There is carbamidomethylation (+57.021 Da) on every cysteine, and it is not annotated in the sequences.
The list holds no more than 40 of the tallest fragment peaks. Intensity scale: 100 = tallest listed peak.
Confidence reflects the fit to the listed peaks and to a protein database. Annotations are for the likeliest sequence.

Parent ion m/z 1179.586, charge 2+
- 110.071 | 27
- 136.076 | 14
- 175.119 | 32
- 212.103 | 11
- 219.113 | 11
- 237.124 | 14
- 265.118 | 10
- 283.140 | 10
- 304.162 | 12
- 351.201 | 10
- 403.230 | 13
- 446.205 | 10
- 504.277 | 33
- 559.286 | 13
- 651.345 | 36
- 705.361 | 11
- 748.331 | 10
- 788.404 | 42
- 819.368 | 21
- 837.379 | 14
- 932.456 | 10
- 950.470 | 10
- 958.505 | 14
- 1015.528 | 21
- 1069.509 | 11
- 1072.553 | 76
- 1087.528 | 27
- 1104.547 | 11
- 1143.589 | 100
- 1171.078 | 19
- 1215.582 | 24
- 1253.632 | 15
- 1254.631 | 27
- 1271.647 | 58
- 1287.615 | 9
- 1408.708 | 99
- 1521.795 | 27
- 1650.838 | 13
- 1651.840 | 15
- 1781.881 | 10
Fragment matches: y1 +R = 175.119, y2 +E = 304.162, y3 +V = 403.230, y4 +T = 504.277, y5 +F = 651.345, y6 +H = 788.404, y8 +GI = 958.505, y9 +G = 1015.528, y10 +G = 1072.553, y11 +A = 1143.589, y12 +Q = 1271.647, y13 +H = 1408.708, y14 +I = 1521.795, y15 +E = 1650.838, y16 +M = 1781.881, b8 = 837.379, b9 +I = 950.470, b10 +H = 1087.528, b11 +Q = 1215.582, y12-H2O = 1253.632, y12-NH3 = 1254.631, b6-H2O = 559.286, b8-H2O = 819.368, b9-H2O = 932.456, b10-H2O = 1069.509, precursor-NH3 2+ = 1171.078, int. TY-CO = 237.124, int. TY = 265.118, immonium H = 110.071, immonium Y = 136.076, y15 iso1 = 1651.840
Candidate: LAGATYMEIHQAGGGIHFTVER, almost certain, 99%
Modified residues: none; Chemical formula: C104H160N30O31S; Explained intensity: 90%; Bonds covered: 15 of 21; Taxon: Homo sapiens; Measured neutral mass: 2357.157 Da; Order not fixed by the main ion series: L1-Y6, G15-I16

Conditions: The sample derives from Homo sapiens. Digestion enzyme: trypsin. Fragmented using HCD.